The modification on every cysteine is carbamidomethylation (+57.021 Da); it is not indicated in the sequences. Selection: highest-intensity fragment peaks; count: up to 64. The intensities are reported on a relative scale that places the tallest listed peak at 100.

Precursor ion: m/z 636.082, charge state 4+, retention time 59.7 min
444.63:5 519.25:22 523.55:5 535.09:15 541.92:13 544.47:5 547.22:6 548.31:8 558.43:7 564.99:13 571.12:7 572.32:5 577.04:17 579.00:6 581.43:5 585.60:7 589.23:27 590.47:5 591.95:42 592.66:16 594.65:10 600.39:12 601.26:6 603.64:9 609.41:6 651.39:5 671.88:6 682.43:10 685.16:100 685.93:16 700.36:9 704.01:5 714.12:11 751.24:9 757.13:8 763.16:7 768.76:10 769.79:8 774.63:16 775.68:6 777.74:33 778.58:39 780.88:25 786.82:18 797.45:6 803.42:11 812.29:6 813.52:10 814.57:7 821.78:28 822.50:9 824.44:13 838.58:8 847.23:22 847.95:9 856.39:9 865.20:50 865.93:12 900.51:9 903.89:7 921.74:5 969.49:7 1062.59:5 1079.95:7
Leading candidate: AIAQSGTAISSWSVNYQPLKYTR
Estimated confidence: 99%
Mods: none
Explained intensity: 41%
Bond coverage: 8 of 22
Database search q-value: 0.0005
Precursor neutral mass: 2540.299 Da
Order not shown by the fragments: I2-A8, S13-V14, Y16-R23
Annotation:
* 535.09 = y8 2+
* 591.95 = y9 2+
* 685.16 = y11 2+
* 519.25 = y12 3+
* 821.78 = y13 2+
* 865.20 = y14 2+
* 921.74 = y15 2+
* 824.44 = y22 3+
* 700.36 = b8
* 813.52 = b9
* 900.51 = b10
* 682.43 = b8-H2O
* 969.49 = b11-H2O
* 777.74 = y12 2+ or y6

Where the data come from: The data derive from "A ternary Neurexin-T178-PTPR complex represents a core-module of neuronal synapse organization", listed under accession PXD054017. The study covers Mus musculus and Rattus norvegicus. Sample conditions: material: brain membrane fraction; treatment: affinity purification with anti-GBRA1; method: Orbitrap Elite, CID top10. Protease: trypsin. MS2 resolution: low (0.5 m/z tolerance).